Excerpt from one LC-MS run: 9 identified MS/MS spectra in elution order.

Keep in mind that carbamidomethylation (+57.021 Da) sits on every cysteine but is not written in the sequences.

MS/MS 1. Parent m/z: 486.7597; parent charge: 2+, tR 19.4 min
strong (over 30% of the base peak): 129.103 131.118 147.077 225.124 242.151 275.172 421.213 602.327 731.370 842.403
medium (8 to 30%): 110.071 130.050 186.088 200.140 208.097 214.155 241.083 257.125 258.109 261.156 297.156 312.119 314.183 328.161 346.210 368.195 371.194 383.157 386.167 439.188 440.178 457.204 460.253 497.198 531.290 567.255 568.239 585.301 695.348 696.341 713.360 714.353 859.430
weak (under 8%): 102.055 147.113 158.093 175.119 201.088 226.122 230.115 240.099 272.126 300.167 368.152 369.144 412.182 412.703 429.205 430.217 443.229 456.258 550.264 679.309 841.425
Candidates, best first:
1) IQEAANAKQ (0.99)
Modifications: none | Observed mass: 971.505 Da
Identified fragments: 102.055: immonium E | 130.050: y(1)-NH3 | 147.077: y(1) | 158.093: internal AN-CO | 186.088: internal AN | 200.140: internal AK | 201.088: internal EA | 214.155: a(2) | 225.124: b(2)-NH3 | 230.115: internal QE-CO | 240.099: internal QE-H2O | 242.151: b(2) | 257.125: internal AAN | 258.109: internal QE | 272.126: internal EAA | 275.172: y(2) | 314.183: internal NAK | 328.161: internal AANA | 346.210: y(3) | 371.194: b(3) | 386.167: internal EAAN | 421.213: y(8)-H2O++ | 430.217: y(8)++ | 443.229: y(4)-NH3 | 460.253: y(4) | 531.290: y(5) | 585.301: y(6)-NH3 | 602.327: y(6) | 713.360: y(7)-H2O | 731.370: y(7) | 841.425: y(8)-H2O | 842.403: y(8)-NH3 | 859.430: y(8)

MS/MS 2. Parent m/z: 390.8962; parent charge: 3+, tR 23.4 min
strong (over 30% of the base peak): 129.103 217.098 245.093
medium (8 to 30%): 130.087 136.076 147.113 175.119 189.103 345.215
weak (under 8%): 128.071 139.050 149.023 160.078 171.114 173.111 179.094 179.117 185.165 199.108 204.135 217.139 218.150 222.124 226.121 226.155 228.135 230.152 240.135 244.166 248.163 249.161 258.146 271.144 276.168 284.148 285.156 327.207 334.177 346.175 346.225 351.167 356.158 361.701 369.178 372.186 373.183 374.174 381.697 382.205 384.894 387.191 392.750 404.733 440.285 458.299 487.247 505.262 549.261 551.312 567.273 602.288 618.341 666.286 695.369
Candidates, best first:
1) EKEPTKIPTK (0.99)
Modifications: none | Taxon: Bombyx mori | Observed mass: 1169.667 Da
Identified fragments: 129.103: y(1)-H2O | 130.087: y(1)-NH3 | 147.113: y(1) | 173.111: y(3)++ | 230.152: a(2) | 240.135: b(2)-H2O | 248.163: y(2) | 258.146: b(2) | 327.207: y(3)-H2O | 345.215: y(3) | 369.178: b(3)-H2O | 384.894: p-H2O+++ | 387.191: b(3) | 392.750: y(7)++ | 404.733: b(7)-H2O++ | 440.285: y(4)-H2O | 458.299: y(4) | 567.273: b(5)-H2O | 695.369: b(6)-H2O

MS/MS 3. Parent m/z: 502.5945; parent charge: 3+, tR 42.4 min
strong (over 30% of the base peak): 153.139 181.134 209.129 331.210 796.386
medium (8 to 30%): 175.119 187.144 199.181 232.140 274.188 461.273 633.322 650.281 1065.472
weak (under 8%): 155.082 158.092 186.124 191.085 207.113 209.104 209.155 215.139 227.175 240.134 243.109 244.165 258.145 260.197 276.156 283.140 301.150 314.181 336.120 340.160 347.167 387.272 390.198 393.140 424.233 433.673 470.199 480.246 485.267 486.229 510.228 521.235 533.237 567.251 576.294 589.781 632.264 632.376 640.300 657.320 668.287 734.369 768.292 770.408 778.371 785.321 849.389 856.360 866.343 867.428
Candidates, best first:
1) IITLSEDSEKNEK (0.90)
Modifications: none | Taxon: Bombyx mori | Observed mass: 1504.762 Da
Identified fragments: 199.181: a(2) | 227.175: b(2) | 258.145: y(2)-H2O | 276.156: y(2) | 390.198: y(3) | 533.237: y(9)++ | 589.781: y(10)++ | 640.300: y(11)++ | 734.369: y(6) | 849.389: y(7) | 1065.472: y(9)

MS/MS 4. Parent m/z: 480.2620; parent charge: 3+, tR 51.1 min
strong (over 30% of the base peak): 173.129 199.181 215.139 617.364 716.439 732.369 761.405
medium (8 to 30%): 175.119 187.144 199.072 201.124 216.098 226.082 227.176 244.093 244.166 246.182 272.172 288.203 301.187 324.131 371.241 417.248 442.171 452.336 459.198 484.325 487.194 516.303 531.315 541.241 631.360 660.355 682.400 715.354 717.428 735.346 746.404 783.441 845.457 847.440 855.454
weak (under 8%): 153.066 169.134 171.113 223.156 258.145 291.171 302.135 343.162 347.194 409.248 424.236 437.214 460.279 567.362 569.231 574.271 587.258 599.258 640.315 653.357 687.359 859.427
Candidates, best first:
1) HIADHIVHPPFR (0.90)
Modifications: none | Observed mass: 1437.764 Da
Identified fragments: 175.119: y(1) | 223.156: a(2) | 437.214: b(4) | 574.271: b(5) | 653.357: y(5) | 687.359: b(6)
Further peaks fit a co-eluting peptide: ITDM(+15.99)IVPR (2+), giving 215.139: b(2) | 272.172: y(2) | 371.241: y(3) | 484.325: y(4) | 631.360: y(5) | 847.440: y(7)

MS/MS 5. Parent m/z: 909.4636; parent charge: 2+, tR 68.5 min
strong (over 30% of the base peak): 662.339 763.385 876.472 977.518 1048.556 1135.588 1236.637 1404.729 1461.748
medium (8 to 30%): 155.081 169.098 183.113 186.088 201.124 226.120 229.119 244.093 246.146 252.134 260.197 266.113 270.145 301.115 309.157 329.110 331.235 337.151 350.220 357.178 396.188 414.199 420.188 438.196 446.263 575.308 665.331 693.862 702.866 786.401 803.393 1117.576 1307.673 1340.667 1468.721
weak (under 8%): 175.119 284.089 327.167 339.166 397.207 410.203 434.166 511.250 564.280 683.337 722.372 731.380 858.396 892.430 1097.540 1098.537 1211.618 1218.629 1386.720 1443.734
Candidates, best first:
1) LDQGPATSATLTSEDALK (0.99)
Modifications: none | Taxon: Bombyx mori | Observed mass: 1816.913 Da
Identified fragments: 155.081: internal GP | 169.098: internal PA | 186.088: internal QG | 201.124: a(2) | 226.120: internal GPA | 229.119: b(2) | 244.093: internal DQ | 252.134: internal PAT-H2O | 260.197: y(2) | 270.145: internal PAT | 301.115: internal DQG | 327.167: internal GPAT | 331.235: y(3) | 339.166: b(3)-H2O | 357.178: b(3) | 396.188: b(4)-H2O | 414.199: b(4) | 446.263: y(4) | 511.250: b(5) | 564.280: b(6)-H2O | 575.308: y(5) | 662.339: y(6) | 665.331: b(7)-H2O | 683.337: b(7) | 693.862: y(14)-H2O++ | 702.866: y(14)++ | 722.372: y(15)-H2O++ | 731.380: y(15)++ | 763.385: y(7) | 786.401: y(16)-H2O++ | 876.472: y(8) | 977.518: y(9) | 1048.556: y(10) | 1117.576: y(11)-H2O | 1135.588: y(11) | 1218.629: y(12)-H2O | 1236.637: y(12) | 1307.673: y(13) | 1386.720: y(14)-H2O | 1404.729: y(14) | 1443.734: y(15)-H2O | 1461.748: y(15)

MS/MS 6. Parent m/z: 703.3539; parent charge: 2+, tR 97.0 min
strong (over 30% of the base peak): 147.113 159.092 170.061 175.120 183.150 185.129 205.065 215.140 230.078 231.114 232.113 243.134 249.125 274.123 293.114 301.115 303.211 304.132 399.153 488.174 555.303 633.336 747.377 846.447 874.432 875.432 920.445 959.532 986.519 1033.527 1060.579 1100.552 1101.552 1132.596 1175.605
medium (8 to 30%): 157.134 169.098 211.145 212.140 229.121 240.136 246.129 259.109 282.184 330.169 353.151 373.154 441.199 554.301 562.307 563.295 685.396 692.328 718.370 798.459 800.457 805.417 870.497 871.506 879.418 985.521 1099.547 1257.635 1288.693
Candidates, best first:
1) ICVLDIEMEGVK (0.90)
Modifications: only the fixed ones | Taxon: Bombyx mori | Observed mass: 1404.693 Da
Identified fragments: 147.113: y(1) | 246.129: a(2) | 274.123: b(2) | 692.328: y(6) | 805.417: y(7) | 920.445: y(8) | 1033.527: y(9) | 1132.596: y(10)
Further peaks fit a co-eluting peptide: EFNDALELDTIVNASGDRK (3+), giving 633.336: y(6) | 747.377: y(7) | 846.447: y(8) | 959.532: y(9) | 1060.579: y(10) | 1175.605: y(11) | 1288.693: y(12)

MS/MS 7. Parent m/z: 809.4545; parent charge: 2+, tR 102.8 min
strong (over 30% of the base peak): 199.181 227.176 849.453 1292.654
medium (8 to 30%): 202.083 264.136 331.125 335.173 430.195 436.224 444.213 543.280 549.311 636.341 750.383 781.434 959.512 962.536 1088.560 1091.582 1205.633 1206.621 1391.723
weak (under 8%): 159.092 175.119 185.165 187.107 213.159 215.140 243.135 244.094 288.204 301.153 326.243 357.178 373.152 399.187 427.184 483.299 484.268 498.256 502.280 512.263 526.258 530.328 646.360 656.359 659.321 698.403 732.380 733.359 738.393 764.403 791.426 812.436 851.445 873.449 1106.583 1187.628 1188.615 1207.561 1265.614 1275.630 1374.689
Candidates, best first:
1) IIVSNEIVNSLTGMK (0.90)
Modifications: none | Taxon: Bombyx mori | Observed mass: 1616.894 Da
Identified fragments: 185.165: internal IV-CO | 187.107: internal VS | 199.181: a(2) | 202.083: internal SN | 213.159: internal IV | 215.140: internal LT | 227.176: b(2) | 243.135: internal EI | 244.094: internal NE | 301.153: internal VSN | 326.243: b(3) | 331.125: internal SNE | 335.173: y(3) | 357.178: internal NEI | 430.195: internal VSNE | 436.224: y(4) | 444.213: internal SNEI | 549.311: y(5) | 636.341: y(6) | 656.359: b(6) | 732.380: y(7)-H2O | 733.359: y(7)-NH3 | 750.383: y(7) | 849.453: y(8) | 962.536: y(9) | 1091.582: y(10) | 1205.633: y(11) | 1275.630: y(12)-NH3 | 1292.654: y(12) | 1374.689: y(13)-NH3 | 1391.723: y(13)
Further peaks fit a co-eluting peptide: FGGLHFFNPVPVMR (2+), giving 175.119: y(1) | 502.280: y(4) | 512.263: b(5) | 698.403: y(6) | 959.512: y(8) | 1106.583: y(9)

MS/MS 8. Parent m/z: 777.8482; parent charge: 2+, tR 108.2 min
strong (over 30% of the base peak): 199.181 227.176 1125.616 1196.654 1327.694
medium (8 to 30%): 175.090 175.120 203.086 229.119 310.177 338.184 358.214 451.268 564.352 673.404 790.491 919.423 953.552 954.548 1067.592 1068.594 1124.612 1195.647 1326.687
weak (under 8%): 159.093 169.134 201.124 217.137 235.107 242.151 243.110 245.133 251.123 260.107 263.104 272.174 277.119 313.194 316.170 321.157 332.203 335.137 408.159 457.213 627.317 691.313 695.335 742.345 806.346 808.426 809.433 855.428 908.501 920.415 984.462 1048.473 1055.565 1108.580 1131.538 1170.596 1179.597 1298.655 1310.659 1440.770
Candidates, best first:
1) LDMFELDSFM(+15.99)YK (0.90)
Modifications: oxidation on M10 | Observed mass: 1553.682 Da
Identified fragments: 201.124: a(2) | 229.119: b(2) | 310.177: y(2) | 457.213: y(3) | 627.317: y(5)-CH4SO | 691.313: y(5) | 742.345: y(6)-CH4SO | 806.346: y(6) | 855.428: y(7)-CH4SO | 919.423: y(7) | 1048.473: y(8) | 1131.538: y(9)-CH4SO

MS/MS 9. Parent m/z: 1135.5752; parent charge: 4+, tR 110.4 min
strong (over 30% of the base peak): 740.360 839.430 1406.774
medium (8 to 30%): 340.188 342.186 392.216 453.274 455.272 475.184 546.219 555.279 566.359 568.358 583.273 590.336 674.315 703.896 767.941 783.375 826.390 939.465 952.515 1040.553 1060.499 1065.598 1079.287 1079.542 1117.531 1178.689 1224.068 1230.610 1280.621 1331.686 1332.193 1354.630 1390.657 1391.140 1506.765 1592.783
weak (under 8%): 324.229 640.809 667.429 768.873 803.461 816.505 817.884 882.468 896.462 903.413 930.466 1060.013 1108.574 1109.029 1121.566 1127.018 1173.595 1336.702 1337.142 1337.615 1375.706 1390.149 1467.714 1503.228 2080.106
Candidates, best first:
1) LLPLELHYQFHDFHSPQLEDPDFDAKPMILLVGQYSTGK (0.90)
Modifications: none | Observed mass: 4538.272 Da
Identified fragments: 324.229: b(3) | 340.188: internal PLE | 342.186: internal PMI | 392.216: y(4) | 453.274: internal LPLE | 455.272: internal PMIL | 475.184: internal DPDF | 546.219: internal PDFDA | 555.279: y(5) | 566.359: b(5) | 568.358: internal PMILL | 583.273: internal PQLED | 590.336: internal PLELH | 667.429: internal PMILLV | 674.315: internal PDFDAK | 703.896: y(13)++ | 740.360: y(7) | 767.941: y(14)++ | 803.461: y(15)++ | 816.505: b(7) | 839.430: y(8) | 930.466: b(15)-H2O++ | 939.465: b(15)++ | 952.515: y(9) | 1040.553: y(19)++ | 1065.598: y(10) | 1108.574: b(18)++ | 1178.689: y(11) | 1230.610: b(20)++ | 1331.686: y(24)++ | 1332.193: y(24)++ isotope | 1406.774: y(13) | 1467.714: b(24)++ | 1503.228: b(25)++ | 1506.765: b(12) | 2080.106: y(19)

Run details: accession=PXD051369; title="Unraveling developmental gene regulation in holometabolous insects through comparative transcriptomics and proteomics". Sample: Bombyx mori. Sample details: material: whole animal; time: pupa, day 3 post-pupation; stage: pupa. For digestion, trypsin was used. Mass spectrometer: Orbitrap Exploris 480. Fragmentation method: HCD.